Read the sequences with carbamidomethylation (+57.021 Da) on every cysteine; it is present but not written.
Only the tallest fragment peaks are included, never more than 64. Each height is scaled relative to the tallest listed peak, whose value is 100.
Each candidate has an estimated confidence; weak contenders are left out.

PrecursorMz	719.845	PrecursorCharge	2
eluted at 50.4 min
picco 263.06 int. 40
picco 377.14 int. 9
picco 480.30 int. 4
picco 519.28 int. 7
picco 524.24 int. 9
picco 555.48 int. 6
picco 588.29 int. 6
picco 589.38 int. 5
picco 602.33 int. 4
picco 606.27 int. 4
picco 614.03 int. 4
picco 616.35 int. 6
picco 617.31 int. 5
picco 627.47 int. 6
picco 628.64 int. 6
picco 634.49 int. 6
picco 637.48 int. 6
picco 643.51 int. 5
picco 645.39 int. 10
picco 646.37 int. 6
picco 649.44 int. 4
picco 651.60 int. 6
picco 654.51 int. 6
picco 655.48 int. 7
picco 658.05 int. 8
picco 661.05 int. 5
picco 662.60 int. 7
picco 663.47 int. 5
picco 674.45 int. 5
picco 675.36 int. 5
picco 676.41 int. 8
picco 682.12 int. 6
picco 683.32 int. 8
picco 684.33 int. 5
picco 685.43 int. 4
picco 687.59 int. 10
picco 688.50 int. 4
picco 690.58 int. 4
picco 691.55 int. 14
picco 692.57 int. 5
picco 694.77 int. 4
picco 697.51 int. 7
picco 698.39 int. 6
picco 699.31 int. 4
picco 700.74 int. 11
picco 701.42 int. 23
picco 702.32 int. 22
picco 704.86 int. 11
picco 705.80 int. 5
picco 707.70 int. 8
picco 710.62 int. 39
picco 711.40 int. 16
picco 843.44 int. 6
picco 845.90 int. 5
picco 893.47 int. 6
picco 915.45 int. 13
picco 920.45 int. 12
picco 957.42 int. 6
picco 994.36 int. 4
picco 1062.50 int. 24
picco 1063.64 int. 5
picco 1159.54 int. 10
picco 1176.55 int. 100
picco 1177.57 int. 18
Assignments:
b_10: 1176.55
y_2: 263.06
p-18(2+): 710.62
b_9: 1062.50
b_10 iso1: 1177.57
b_8: 915.45
b_10-17: 1159.54
y_11-18(2+): 645.39
y_3: 377.14
y_4: 524.24
b_9 iso1: 1063.64
y_5-17: 606.27
y_8: 994.36
Best match: MLSLFHSVFNPM(ox) (confident)
Modified residues: oxidation on M12 | Calculated mass: 1437.6785 Da | Intensity explained: 44% | Bond coverage: 4 of 11 | Precursor neutral mass: 1437.675 Da | Peptide ends: one end was not made by the enzyme | Order taken from the database: M1-L4, F5-V8, P11-M12

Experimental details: These are CID spectra acquired on Orbitrap Fusion ETD. Fragments were measured at unit resolution, so match them within 0.5 m/z. Material: synthetic peptides.